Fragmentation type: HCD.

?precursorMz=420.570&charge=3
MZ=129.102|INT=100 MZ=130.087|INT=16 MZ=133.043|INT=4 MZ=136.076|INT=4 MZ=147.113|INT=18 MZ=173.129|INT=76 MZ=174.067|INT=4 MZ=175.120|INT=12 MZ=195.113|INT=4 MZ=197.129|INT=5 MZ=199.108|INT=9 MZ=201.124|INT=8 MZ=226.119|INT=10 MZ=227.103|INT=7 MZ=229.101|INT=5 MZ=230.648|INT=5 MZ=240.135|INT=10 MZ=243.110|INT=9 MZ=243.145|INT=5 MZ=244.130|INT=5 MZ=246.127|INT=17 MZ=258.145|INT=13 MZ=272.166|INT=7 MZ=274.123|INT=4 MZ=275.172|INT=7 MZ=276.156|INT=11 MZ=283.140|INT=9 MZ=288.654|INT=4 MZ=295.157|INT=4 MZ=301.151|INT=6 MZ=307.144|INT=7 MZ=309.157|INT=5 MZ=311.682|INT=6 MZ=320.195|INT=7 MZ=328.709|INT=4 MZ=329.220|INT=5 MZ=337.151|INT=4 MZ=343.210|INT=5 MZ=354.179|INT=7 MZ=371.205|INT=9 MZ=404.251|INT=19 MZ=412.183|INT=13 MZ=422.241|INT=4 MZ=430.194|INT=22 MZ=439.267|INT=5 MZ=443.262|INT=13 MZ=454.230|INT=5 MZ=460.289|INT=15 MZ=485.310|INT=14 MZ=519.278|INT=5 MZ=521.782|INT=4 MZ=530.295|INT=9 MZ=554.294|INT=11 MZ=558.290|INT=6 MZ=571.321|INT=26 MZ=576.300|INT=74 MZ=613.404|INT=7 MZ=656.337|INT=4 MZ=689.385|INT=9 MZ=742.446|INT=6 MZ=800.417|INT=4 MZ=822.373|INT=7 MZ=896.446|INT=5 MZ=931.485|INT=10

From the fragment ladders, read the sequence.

Since the precursor at m/z 420.570 has charge 3+, its neutral mass is 1258.688 Da.

Here is the y series, read from the C-terminus and starting from water plus a proton (19.018):
y1 147.113: +128.095 = K
y2 276.156: +129.043 = E
y3 404.251: +128.095 = K
y4 519.278: +115.027 = D
y5 576.300: +57.022 = G
y6 689.385: +113.085 = L/I
y8 931.485: +242.100 = tentatively N + Q, order unknown
Remaining mass between the last y ion and MH+: 328.21 = a gap that this step does not resolve

b series, reading in from the N-terminus, initial value a proton (1.007):
b2 201.124: +200.117 = tentatively L/I + S, or T + V, order unknown
b3 329.220: +128.096 = K
b4 443.262: +114.042 = N
b5 571.321: +128.059 = Q

Putting the steps together: (200.117 Da)KNQLGDKEK. This is not a full sequence. Each L may be isoleucine.

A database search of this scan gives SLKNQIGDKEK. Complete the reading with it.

200.117 Da is SL, whose residues add up to 200.116.
Calculated mass 1258.688 Da; observed 1258.688 Da.

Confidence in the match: secure
Matched peaks: y1 at 147.113 | y2 at 276.156 | y3 at 404.251 | y4 at 519.278 | y5 at 576.300 | y5^2 at 288.654 | y6 at 689.385 | y8 at 931.485 | y9^2 at 530.295 | b2 at 201.124 | b3 at 329.220 | b4 at 443.262 | b5 at 571.321 | y1-H2O at 129.102 | y1-NH3 at 130.087 | y2-H2O at 258.145 | y5-H2O at 558.290 | y7-NH3 at 800.417 | y9-NH3^2 at 521.782 | b5-NH3 at 554.294 | a2 at 173.129 | int. NQ at 243.110 | int. KN at 243.145 | int. DK at 244.130 | int. GDK at 301.151 | int. KNQ at 371.205 | int. GDKE at 430.194